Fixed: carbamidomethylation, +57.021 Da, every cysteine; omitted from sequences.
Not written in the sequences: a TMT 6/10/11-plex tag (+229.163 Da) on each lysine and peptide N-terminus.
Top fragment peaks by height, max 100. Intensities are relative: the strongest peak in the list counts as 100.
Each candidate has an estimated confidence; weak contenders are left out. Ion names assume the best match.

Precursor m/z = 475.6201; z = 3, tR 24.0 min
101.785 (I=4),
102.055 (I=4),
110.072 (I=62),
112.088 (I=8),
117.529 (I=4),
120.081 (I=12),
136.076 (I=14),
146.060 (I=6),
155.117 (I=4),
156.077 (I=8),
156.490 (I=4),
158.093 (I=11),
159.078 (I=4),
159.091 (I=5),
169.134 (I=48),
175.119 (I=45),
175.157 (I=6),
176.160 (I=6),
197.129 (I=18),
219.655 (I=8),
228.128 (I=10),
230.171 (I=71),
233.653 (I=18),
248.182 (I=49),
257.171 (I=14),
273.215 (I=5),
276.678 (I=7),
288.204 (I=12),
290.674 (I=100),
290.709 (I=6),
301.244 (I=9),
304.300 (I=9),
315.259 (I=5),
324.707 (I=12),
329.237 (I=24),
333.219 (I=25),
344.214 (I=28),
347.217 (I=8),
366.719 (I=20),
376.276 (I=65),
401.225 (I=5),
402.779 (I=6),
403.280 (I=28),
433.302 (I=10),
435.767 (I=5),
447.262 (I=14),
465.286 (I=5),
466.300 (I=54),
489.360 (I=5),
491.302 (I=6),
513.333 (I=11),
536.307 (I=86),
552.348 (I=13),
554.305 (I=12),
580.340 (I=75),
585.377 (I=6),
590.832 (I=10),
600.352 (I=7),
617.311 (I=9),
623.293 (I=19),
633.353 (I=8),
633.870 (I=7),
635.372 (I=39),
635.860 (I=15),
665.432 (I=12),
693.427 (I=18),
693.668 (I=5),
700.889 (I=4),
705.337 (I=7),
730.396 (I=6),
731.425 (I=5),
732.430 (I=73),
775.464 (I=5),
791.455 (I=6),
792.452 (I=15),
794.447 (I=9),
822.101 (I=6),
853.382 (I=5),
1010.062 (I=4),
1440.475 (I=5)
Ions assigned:
- y(1) +K, 376.276
- y(2) +C, 536.307
- y(3) +V, 635.372
- y(4) +P, 732.430
- y(4)^2, 366.719
- b(1) +V, 329.237
- b(2) +H, 466.300
- b(2)^2, 233.653
- b(3) +N, 580.340
- b(3)^2, 290.674
- b(4) +I, 693.427
- b(4)^2, 347.217
- a(1), 301.244
- a(3), 552.348
- a(4), 665.432
- int. PV-CO, 169.134
- int. PV, 197.129
- H immonium, 110.072
- intact tag, 230.171
Call: VHNIPVCK
Match probability: 99%
Mods: only the fixed ones
Monoisotopic mass: 1423.8375 Da
Precursor error: +0.7 ppm
Matched intensity: 57%
Cleavages seen: 7 of 7
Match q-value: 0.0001
Measured neutral mass: 1423.838 Da
Order taken from the database: none

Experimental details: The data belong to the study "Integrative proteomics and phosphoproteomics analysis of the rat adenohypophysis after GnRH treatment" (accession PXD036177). The sample analysed here came from Rattus norvegicus. The sample: material: adenohypophysis; multiplexed conditions: negative control and GnRH (gonadorelin) treated. The protease used was trypsin. Which instrument and fragmentation? Q Exactive HF and HCD.